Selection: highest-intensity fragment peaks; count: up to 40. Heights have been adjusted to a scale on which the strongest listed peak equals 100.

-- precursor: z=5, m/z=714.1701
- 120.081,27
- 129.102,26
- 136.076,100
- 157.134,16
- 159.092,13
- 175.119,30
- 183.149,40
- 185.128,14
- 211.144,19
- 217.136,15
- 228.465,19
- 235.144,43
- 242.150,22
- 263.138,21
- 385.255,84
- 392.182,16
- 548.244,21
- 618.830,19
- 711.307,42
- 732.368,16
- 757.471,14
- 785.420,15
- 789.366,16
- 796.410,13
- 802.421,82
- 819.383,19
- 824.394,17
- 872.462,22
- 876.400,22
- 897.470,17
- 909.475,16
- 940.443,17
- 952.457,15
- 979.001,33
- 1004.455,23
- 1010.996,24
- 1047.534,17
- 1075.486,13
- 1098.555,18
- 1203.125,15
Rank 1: YQQQYLQPLPLTHYELVTDAFGHRAPDPLR [0.90]
PTMs: none; Precursor error: +1.0 ppm; Matched intensity: 62%; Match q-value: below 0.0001; Protein match: RNA-binding protein 15 (RBM15, Q96T37); Residues: 533-562
What each peak is: [(136.076, "Imm-Y"), (385.255, "y3"), (802.421, "y21^3+"), (711.307, "b5"), (183.149, "internal PL-28"), (979.001, "y17^2+"), (175.119, "y1"), (120.081, "Imm-F"), (872.462, "y23^3+"), (242.150, "internal LQ"), (548.244, "b4"), (618.830, "y11^2+"), (211.144, "internal PL"), (824.394, "b6"), (1047.534, "y18^2+"), (897.470, "y16^2+"), (732.368, "y19^3+"), (952.457, "b7"), (1203.125, "y21^2+")]

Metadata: Sampled organism(s): Homo sapiens. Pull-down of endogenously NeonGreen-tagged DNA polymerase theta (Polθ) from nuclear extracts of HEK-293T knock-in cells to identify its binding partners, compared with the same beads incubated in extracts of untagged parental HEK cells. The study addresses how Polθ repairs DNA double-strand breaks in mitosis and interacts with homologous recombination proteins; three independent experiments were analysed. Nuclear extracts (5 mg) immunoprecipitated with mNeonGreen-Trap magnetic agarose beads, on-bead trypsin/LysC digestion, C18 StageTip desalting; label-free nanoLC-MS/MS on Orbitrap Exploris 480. Sample conditions: strain: HEK-293T; material: nuclear extract; extract: mNeonGreen-Trap immunoprecipitation. Digestion of the proteins employed trypsin. The spectra come from Orbitrap Exploris 480, and fragmentation was by HCD.